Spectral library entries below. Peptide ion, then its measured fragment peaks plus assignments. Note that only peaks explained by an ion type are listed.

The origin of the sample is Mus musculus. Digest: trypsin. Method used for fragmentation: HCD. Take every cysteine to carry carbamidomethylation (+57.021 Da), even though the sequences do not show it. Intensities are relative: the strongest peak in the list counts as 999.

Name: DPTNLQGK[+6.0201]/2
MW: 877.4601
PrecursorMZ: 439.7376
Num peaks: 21
101.071 237 imm(Q)
135.122 657 y1-18
136.106 236 y1-17
153.133 367 y1
185.092 999 a2
192.144 167 y2-18
195.077 178 b2-18
210.155 853 y2
213.087 324 b2
216.098 416 int. TN
242.150 155 int. LQ
296.124 143 b3-18
320.202 306 y3-18
321.186 678 y3-17
329.182 245 int. TNL
338.213 412 y3
382.224 284 y7^2
451.297 373 y4
548.315 157 y5-17
565.340 449 y5
666.388 742 y6
Confidence: 0.99